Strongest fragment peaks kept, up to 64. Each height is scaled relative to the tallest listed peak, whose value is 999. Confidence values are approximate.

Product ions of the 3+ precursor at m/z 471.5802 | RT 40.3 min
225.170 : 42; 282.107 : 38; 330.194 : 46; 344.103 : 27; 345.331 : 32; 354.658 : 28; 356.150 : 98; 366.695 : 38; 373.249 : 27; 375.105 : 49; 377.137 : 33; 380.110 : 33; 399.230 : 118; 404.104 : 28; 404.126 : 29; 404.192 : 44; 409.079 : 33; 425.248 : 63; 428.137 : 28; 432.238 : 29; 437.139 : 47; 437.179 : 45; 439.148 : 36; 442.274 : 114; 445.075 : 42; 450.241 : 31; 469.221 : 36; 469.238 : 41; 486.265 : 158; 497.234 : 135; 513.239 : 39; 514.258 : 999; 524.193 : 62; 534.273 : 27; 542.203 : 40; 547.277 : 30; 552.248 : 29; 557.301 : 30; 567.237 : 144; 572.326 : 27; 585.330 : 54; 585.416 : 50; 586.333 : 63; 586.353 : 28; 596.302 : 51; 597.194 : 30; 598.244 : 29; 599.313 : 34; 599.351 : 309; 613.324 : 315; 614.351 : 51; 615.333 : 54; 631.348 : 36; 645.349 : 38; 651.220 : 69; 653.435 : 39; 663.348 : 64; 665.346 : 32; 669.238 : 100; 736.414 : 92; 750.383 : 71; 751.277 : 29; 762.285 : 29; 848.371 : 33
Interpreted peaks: b6-H2O++ = 366.695, b3 = 399.230, b7++ = 432.238, y3 = 437.179, y7++ = 450.241, a4 = 486.265, b4-NH3 = 497.234, b4 = 514.258, a5 = 585.330, b5-NH3 = 596.302, y5-CH4SO = 599.351, b5 = 613.324, y5 = 663.348, b6 = 750.383
Possible peptides: {"RIEDVHLLM(ox)DR": "98%"}
Mods: oxidation on M9; Molecular formula: C59H101N19O19S; Monoisotopic mass: 1411.7242 Da; Intensity explained: 52%; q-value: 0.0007; Precursor neutral mass: 1411.719 Da; Order taken from the database: R1-E3, M9-R11

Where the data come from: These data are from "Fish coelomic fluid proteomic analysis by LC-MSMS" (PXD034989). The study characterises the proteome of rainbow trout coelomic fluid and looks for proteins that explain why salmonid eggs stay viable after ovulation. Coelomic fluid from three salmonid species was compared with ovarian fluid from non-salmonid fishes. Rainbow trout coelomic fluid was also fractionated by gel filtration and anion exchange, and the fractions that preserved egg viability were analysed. Proteolytic enzyme: trypsin. Data were collected on timsTOF Pro.